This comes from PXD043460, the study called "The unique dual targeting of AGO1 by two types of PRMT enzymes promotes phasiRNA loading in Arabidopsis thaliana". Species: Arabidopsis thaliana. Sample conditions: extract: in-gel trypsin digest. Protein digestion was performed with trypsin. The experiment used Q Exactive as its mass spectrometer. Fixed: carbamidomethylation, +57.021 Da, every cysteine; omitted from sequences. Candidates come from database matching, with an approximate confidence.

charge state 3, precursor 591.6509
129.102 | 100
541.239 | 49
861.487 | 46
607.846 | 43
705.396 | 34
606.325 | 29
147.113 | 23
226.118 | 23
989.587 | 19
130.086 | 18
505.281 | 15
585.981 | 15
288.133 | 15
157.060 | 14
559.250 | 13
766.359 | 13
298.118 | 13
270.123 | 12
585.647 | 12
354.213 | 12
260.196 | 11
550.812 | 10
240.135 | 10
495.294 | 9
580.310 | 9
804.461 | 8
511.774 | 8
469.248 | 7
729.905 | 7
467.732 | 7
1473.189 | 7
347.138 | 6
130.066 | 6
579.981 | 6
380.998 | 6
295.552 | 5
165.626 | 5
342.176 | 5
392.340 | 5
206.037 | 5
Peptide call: EWKDPQKGVVTGGMIK (confident, 99%)
Molecular formula: C79H129N21O23S; Mass error: +1.0 ppm; Residues the ladder does not order: E1-D4, P5-Q6, G12-M14
Identified fragments: y1-H2O at 129.102, b4-H2O at 541.239, y9 at 861.487, y12^2 at 607.846, y7 at 705.396, y6 at 606.325, y1 at 147.113, int(PQ) at 226.118, y10 at 989.587, y1-NH3 at 130.086, y5 at 505.281, precursor-NH3^3 at 585.981, a2 at 288.133, b4 at 559.250, b6-H2O at 766.359, b2-H2O at 298.118, precursor-H2O^3 at 585.647, int(PQK) at 354.213, y2 at 260.196, y11-NH3^2 at 550.812, y10^2 at 495.294, y8 at 804.461, int(TGGM) at 347.138